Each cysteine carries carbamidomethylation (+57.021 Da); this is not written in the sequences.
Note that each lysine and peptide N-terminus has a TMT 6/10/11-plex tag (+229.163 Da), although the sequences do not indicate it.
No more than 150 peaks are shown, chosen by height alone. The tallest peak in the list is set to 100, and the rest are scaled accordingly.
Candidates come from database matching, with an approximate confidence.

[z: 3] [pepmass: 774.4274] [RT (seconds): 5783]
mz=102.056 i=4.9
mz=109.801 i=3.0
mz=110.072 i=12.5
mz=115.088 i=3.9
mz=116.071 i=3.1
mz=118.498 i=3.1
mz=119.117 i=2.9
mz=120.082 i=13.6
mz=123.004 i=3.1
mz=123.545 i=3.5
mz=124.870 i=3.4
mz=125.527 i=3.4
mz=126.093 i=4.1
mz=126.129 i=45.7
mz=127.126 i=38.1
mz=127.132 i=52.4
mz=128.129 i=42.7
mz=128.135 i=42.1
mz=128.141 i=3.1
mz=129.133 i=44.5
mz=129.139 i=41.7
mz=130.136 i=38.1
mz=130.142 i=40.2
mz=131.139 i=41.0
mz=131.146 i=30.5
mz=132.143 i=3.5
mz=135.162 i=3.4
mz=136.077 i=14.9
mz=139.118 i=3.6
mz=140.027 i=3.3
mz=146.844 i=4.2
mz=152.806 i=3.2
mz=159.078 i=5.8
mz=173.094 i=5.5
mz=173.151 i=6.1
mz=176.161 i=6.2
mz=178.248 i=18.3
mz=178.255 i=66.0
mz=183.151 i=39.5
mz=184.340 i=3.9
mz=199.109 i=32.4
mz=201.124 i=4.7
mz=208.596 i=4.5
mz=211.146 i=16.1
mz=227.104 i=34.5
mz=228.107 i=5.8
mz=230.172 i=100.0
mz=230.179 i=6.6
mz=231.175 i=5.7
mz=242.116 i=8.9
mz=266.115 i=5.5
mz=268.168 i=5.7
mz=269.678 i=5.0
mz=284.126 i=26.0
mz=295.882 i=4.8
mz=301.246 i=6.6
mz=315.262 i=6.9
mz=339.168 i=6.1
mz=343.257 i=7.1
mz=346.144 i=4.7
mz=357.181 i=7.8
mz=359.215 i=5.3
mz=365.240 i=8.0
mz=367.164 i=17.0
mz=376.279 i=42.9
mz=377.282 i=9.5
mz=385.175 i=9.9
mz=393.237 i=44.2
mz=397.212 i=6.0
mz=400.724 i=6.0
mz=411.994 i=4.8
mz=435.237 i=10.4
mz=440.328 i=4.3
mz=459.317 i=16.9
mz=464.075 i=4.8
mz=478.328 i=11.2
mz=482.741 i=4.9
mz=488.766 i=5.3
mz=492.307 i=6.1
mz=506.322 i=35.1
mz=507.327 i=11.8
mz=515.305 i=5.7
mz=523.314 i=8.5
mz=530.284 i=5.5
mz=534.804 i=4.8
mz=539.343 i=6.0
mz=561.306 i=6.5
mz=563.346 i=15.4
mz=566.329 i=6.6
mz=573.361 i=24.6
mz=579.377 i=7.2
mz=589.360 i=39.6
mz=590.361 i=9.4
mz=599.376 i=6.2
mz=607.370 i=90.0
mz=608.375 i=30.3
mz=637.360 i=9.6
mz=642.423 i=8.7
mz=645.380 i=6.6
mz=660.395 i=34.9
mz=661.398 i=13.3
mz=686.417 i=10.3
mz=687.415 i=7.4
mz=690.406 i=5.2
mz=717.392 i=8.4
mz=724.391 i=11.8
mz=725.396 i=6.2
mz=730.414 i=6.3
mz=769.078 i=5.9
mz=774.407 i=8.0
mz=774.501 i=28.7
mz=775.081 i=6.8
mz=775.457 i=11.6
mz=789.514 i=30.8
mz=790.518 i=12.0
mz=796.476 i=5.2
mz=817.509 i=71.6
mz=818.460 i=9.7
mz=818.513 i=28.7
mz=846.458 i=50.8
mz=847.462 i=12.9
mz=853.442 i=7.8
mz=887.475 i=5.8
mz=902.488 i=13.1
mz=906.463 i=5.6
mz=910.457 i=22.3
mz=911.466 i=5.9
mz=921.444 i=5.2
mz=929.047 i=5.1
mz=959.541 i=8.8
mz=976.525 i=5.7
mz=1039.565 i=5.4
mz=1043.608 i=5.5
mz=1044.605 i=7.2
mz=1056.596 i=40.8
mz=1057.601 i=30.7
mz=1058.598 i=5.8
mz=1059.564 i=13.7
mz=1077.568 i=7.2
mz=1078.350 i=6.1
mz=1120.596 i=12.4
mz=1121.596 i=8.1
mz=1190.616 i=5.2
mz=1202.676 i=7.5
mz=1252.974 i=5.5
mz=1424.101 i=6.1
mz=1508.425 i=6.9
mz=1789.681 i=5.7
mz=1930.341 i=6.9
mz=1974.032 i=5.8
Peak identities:
m/z 102.056: immonium E
m/z 126.129: reporter
m/z 127.126: reporter
m/z 127.132: reporter
m/z 128.129: reporter
m/z 128.135: reporter
m/z 128.141: reporter
m/z 129.133: reporter
m/z 129.139: reporter
m/z 130.136: reporter
m/z 130.142: reporter
m/z 131.139: reporter
m/z 131.146: reporter
m/z 132.143: reporter iso1
m/z 136.077: immonium Y
m/z 230.172: tag ion
m/z 231.175: tag ion iso1
m/z 266.115: int. PEG-H2O
m/z 268.168: int. PLG
m/z 284.126: int. PEG
m/z 365.240: a1
m/z 376.279: y1
m/z 377.282: y1 iso1
m/z 385.175: int. PEGT
m/z 393.237: b1
m/z 397.212: int. IPEG
m/z 459.317: y2-CH4SO
m/z 478.328: a2
m/z 506.322: b2
m/z 507.327: b2 iso1
m/z 523.314: y2
m/z 573.361: y3-CH4SO
m/z 579.377: a3
m/z 589.360: b3-H2O
m/z 590.361: b3-H2O iso1
m/z 607.370: b3
m/z 608.375: b3 iso1
m/z 637.360: y3
m/z 660.395: y4-CH4SO
m/z 661.398: y4-CH4SO iso1
m/z 686.417: b4-H2O
m/z 687.415: b4-H2O iso1
m/z 724.391: y4
m/z 725.396: y4 iso1
m/z 789.514: a5
m/z 790.518: a5 iso1
m/z 817.509: b5
m/z 818.513: b5 iso1
m/z 846.458: y6-CH4SO
m/z 847.462: y6-CH4SO iso1
m/z 853.442: y5
m/z 910.457: y6
m/z 911.466: y6 iso1
m/z 959.541: y7-CH4SO
m/z 1043.608: b7
m/z 1044.605: b7 iso1
m/z 1056.596: y8-CH4SO
m/z 1057.601: y8-CH4SO iso1
m/z 1058.598: y8-CH4SO iso2
m/z 1120.596: y8
m/z 1121.596: y8 iso1
First choice: YLTPIPEGTPLGESNM[+15.9949]K
Estimated probability: 0.99
Modifications: oxidation on M16
Precursor error: +9.2 ppm
Share of listed intensity explained: 66%
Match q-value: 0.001
Source protein: Prokaryotic membrane lipoprotein lipid attachment site profile (Dhaf_4456, B8FVQ8)
Residues: 48-64
Neutral mass: 2320.260 Da
Termini: one end was not made by the enzyme

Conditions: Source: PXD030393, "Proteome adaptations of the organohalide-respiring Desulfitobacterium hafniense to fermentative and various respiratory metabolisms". Source species: Desulfitobacterium hafniense DCB-2. Recorded for this sample: strain: DCB-2; material: cells; extract: OFF-Gel peptide fraction; fraction: 02. Digestion was done with trypsin. Peptides were fragmented with HCD and the spectra were recorded on Orbitrap Fusion Lumos.